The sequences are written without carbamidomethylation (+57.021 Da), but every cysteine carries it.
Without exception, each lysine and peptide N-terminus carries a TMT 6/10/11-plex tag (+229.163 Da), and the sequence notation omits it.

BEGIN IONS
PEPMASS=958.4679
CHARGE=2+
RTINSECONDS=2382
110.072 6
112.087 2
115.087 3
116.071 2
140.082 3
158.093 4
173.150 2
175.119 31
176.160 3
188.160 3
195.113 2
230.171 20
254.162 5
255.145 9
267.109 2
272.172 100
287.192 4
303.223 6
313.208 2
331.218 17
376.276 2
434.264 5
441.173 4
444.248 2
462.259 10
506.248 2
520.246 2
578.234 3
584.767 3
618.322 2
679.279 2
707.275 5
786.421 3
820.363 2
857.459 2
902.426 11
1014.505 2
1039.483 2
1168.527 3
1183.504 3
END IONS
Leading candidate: TMPGGNDHEIFTDPR (prob. 0.99)
Mods: only the fixed ones
Molecular formula: C79[13C]4H127N22[15N]O27S
Calculated mass: 1914.9097 Da
Intensity explained: 84%
Bonds covered: 7 of 14
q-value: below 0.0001
Source protein: Phosphomannomutase 2 (Pmm2, Q9Z2M7)
Organism: Mus musculus
Interpreted peaks: {"110.072": "Imm-H", "112.087": "Imm-R-NH3", "158.093": "y1-NH3", "175.119": "y1", "230.171": "tag ion", "254.162": "y2-H2O", "255.145": "y2-NH3", "267.109": "HE internal", "272.172": "y2", "303.223": "a1", "331.218": "b1", "434.264": "a2", "441.173": "PGGND internal", "444.248": "b2-H2O", "462.259": "b2", "520.246": "b8++", "578.234": "PGGNDH internal", "584.767": "b9++", "902.426": "b7", "1014.505": "y8", "1039.483": "b8", "1168.527": "b9"}

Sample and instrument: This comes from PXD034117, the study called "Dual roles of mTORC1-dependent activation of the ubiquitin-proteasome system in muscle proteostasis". Material from Mus musculus was analysed. Conditions of this sample: material: skeletal muscle. The proteins underwent trypsin digestion. Analysis was carried out on Q Exactive HF.